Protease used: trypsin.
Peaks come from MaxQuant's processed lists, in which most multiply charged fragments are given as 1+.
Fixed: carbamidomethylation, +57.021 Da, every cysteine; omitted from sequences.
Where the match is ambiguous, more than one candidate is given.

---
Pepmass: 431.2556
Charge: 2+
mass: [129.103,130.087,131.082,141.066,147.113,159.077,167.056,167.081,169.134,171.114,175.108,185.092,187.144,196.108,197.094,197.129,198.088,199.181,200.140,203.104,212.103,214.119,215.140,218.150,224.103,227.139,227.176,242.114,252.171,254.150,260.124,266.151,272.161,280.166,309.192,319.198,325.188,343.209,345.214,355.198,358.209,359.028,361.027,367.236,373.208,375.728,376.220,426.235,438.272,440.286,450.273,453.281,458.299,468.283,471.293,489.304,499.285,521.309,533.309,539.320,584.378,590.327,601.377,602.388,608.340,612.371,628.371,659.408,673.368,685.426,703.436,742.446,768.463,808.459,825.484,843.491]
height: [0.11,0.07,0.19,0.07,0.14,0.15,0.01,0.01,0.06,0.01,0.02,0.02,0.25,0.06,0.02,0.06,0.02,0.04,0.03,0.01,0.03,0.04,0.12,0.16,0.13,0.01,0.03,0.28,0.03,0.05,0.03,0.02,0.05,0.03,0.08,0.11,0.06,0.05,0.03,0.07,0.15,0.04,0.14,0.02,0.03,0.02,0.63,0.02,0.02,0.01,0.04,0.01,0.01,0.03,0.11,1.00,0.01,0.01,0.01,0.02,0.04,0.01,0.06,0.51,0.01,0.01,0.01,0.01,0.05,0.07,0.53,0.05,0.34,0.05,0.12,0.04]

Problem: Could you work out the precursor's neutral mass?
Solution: (m/z − 1.00728) × 2 = 860.497 Da.

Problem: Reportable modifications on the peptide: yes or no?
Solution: Modifications to report: none.

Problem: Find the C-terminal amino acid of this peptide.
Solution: Lysine, i.e. K.

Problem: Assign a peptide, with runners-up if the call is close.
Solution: {"GTTLIGTAK": "99%"}

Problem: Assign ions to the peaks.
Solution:
m/z 129.10: y1-H2O
m/z 130.09: y1-NH3
m/z 131.08: a2
m/z 141.07: b2-H2O
m/z 147.11: y1
m/z 159.08: b2
m/z 171.11: int IG
m/z 175.11: int TT-CO
m/z 185.09: int TT-H2O
m/z 187.14: int TL-CO
m/z 197.13: int TL-H2O
m/z 199.18: int LI-CO
m/z 200.14: y2-H2O
m/z 203.10: int TT
m/z 215.14: int TL
m/z 218.15: y2
m/z 227.18: int LI
m/z 242.11: b3-H2O
m/z 254.15: int IGT-H2O
m/z 260.12: b3
m/z 272.16: int IGT
m/z 319.20: y3
m/z 345.21: a4
m/z 355.20: b4-H2O
m/z 358.21: y4-H2O
m/z 373.21: b4
m/z 376.22: y4
m/z 468.28: b5-H2O
m/z 471.29: y5-H2O
m/z 489.30: y5
m/z 584.38: y6-H2O
m/z 602.39: y6
m/z 685.43: y7-H2O
m/z 703.44: y7

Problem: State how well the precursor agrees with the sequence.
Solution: By calculation the m/z is 431.2556, which means an error of -0.1 ppm.

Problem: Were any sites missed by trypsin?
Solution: No site was missed.